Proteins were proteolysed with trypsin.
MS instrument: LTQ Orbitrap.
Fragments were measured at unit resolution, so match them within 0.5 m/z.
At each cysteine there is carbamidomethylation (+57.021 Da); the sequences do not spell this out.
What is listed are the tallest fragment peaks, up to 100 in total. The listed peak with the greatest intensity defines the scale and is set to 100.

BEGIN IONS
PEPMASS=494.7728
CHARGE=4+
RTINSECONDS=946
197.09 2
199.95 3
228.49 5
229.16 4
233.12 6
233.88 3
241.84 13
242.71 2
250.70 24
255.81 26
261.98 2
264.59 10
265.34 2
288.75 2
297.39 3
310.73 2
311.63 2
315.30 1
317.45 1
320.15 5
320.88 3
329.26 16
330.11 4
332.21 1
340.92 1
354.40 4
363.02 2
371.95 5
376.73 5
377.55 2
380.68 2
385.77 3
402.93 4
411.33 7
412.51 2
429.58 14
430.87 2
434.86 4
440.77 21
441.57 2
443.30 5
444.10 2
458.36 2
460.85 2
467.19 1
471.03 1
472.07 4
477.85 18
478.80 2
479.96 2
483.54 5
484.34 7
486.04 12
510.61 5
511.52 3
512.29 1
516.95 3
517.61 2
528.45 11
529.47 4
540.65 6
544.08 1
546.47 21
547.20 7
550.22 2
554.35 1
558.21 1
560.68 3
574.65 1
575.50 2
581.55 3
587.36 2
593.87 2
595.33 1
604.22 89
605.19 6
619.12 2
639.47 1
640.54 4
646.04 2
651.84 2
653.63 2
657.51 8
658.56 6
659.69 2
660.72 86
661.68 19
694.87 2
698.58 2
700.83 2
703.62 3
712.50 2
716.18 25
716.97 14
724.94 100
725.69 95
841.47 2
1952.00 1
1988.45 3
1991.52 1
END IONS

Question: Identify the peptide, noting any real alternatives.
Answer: AKQTVEIDGDFLVLDGKK
Confidence: firm

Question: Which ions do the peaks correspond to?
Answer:
y(13)^2 724.94
y(11)^2 604.22
y(12)^2 660.72
b(5)-H2O^2 255.81
y(13)-H2O^2 716.18
y(10)^2 546.47
y(12)^3 440.77
y(13)-H2O^3 477.85
b(6)^2 329.26
b(4) or y(4)-H2O 429.58
b(5) 528.45
b(5)^2 264.59
b(6) 657.51
b(4)-H2O 411.33
b(8)^2 443.30
b(6)-NH3 640.54
b(9)^2 472.07
b(7)^2 385.77
y(14)^3 516.95
b(4)-H2O+i 412.51